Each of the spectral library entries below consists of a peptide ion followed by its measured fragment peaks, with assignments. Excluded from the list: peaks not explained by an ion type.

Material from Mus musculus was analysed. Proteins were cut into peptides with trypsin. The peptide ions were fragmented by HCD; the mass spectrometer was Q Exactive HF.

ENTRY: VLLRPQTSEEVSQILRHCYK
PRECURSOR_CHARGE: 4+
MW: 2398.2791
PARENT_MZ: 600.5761
729.716 999 <y18+++> | 185.165 600 <a2> | 767.411 500 <y19+++> | 129.102 472 <y1-H2O> | 147.113 435 <y1> | 136.076 362 <immonium Y> | 130.086 266 <y1-NH3> | 213.159 206 <b2> | 110.072 203 <immonium H> | 102.055 178 <immonium E> |
692.354 163 <y17+++ M+1> | 819.432 142 <y6> | 574.305 113 <y9++> | 623.836 112 <y10++> | 568.804 93 <b10-NH3++> | 101.071 87 <immonium Q> | 959.469 86 <y16++> | 310.176 83 <y2> | 1147.609 74 <y9> | 692.024 69 <y17+++> |
752.884 67 <y12++> | 1135.603 61 <b10-H2O> | 413.182 61 <y3> | 796.388 59 <y13++> | 1136.591 59 <b10-NH3>
Probability correct: 99%

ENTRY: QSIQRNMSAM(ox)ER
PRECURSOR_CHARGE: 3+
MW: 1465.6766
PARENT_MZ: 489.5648
483.564 999 <precursor-H2O+++> | 473.236 568 <b8++> | 569.756 476 <y9++> | 537.760 463 <y9-CH4SO++> | 101.071 449 <a1> | 473.730 417 <y8-CH4SO++> | 506.234 414 <y8++ M+1> | 710.356 374 <b6-NH3> | 505.730 333 <y8++> | 175.119 327 <y1> |
216.097 326 <b2> | 626.304 258 <y10++> | 522.237 228 <y4> | 104.053 220 <immonium M> | 670.318 215 <y11++ M+1> | 545.269 194 <y5-CH4SO> | 561.243 178 <y9-NH3++> | 669.820 160 <y11++> | 609.265 157 <y5> | 451.201 150 <y3> |
198.087 148 <b2-H2O> | 102.055 140 <immonium E>
Probability correct: 90%
Runners-up: QSIQRNM(ox)SAMER [5%]

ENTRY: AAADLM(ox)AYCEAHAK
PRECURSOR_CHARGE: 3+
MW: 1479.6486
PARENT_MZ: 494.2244
115.087 999 <a2> | 136.076 865 <immonium Y> | 143.082 726 <b2> | 892.398 622 <y8> | 658.298 539 <y6> | 147.113 485 <y1> | 207.113 445 <int(AY-CO)> | 129.102 437 <y1-H2O> | 821.357 432 <y7> | 130.086 328 <y1-NH3> |
110.072 289 <immonium H> | 235.108 231 <int(AY)> | 355.208 224 <y3> | 300.155 222 <int(ADL)> | 218.150 214 <y2> | 426.244 180 <y4> | 201.123 173 <y2-NH3> | 258.109 158 <int(AAD)> | 1039.444 150 <y9> | 447.192 137 <int(ADLM(ox))> |
376.152 128 <int(DLM(ox))> | 219.079 106 <int(M(ox)A)> | 555.288 101 <y5> | 520.224 99 <y9++> | 589.266 95 <b6> | 209.103 94 <int(AH)> | 187.072 93 <int(AD)> | 329.145 89 <b4> | 261.127 89 <int(LM(ox))> | 442.226 84 <b5> |
200.139 80 <y2-H2O> | 441.155 76 <int(CEAH)> | 102.055 72 <immonium E> | 191.085 71 <int(M(ox)A-CO)> | 159.077 71 <int(AD-CO)> | 104.053 67 <immonium M> | 371.194 64 <int(AADL)> | 576.761 63 <y10++> | 544.765 62 <y10-CH4SO++> | 229.118 59 <int(DL)> |
488.218 57 <precursor-H2O+++>
Probability correct: 99%

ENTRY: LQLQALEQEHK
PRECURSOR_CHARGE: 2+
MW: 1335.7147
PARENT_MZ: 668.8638
242.150 999 <b2> | 1095.578 538 <y9> | 854.436 413 <y7> | 147.113 299 <y1> | 783.398 240 <y6> | 129.102 223 <y1-H2O> | 225.124 222 <b2-NH3> | 965.467 218 <y8-NH3> | 284.172 171 <y2> | 982.496 169 <y8> |
355.234 167 <b3> | 130.087 158 <y1-NH3> | 101.072 152 <immonium Q> | 110.072 124 <immonium H> | 214.154 117 <a2> | 548.295 98 <y9++> | 603.321 85 <y10-H2O++> | 313.189 77 <int(LQA)> | 964.482 74 <y8-H2O> | 266.162 74 <y2-H2O> |
652.312 67 <y5-H2O> | 483.243 66 <y8-NH3++> | 612.318 53 <y10++> | 603.811 44 <y10-NH3++> | 482.748 42 <y8-H2O++> | 185.129 41 <int(AL)> | 200.104 40 <int(QA)> | 102.055 40 <immonium E>
Probability correct: 99%